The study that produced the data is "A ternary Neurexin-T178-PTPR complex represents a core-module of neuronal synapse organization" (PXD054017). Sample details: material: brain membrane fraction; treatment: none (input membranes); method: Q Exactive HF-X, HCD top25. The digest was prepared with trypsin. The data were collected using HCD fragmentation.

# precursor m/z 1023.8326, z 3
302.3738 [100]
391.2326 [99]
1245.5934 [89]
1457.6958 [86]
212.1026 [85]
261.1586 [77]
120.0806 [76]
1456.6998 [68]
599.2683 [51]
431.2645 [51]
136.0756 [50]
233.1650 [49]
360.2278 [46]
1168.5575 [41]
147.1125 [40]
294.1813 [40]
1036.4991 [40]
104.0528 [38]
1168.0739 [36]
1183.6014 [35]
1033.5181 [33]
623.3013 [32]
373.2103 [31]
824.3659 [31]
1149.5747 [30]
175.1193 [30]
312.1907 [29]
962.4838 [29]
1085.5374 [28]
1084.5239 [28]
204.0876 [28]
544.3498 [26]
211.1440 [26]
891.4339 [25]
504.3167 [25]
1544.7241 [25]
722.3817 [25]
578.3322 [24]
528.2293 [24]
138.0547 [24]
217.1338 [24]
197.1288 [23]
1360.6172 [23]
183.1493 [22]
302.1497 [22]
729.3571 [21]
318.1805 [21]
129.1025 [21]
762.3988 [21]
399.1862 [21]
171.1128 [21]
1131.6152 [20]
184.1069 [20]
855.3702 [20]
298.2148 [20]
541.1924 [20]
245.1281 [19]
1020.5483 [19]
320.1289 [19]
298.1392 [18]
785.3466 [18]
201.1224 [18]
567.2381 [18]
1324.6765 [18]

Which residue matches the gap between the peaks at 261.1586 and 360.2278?
Observed 99.0692, residue mass 99.0684, matched to valine (V).

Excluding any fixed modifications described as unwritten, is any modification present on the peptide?
No, there is none to report.

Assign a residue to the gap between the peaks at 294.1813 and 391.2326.
Delta = 97.0513; match: proline (P) (residue mass 97.0528).

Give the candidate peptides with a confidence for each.
IFVALFDYDPLTMSPNPDAAEEELPFK (confidence 0.99)

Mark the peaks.
104.0528 [Imm-M] | 120.0806 [Imm-F] | 129.1025 [y1-H2O] | 136.0756 [Imm-Y] | 147.1125 [y1] | 171.1128 [VA internal] | 183.1493 [PL-CO internal] | 184.1069 [PN-CO internal] | 211.1440 [PL internal] | 212.1026 [PN internal] | 217.1338 [PF-CO internal] | 233.1650 [a2] | 245.1281 [PF internal] | 261.1586 [b2] | 294.1813 [y2] | 312.1907 [PLT internal] | 318.1805 [FVA internal] | 320.1289 [TMS internal] | 360.2278 [b3] | 391.2326 [y3] | 431.2645 [b4] | 504.3167 [y4] | 541.1924 [FDYD internal] | 544.3498 [b5] | 623.3013 [y11 2+] | 762.3988 [y6] | 891.4339 [y7] | 962.4838 [y8] | 1033.5181 [y9] | 1084.5239 [b9] | 1085.5374 [b9 isotope] | 1245.5934 [y11] | 1456.6998 [y13] | 1457.6958 [y13 isotope]

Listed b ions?
b2, b3, b4, b5 and b9.

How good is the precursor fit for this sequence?
Taking 1023.8316 as the calculated m/z, the error equals +1.0 ppm.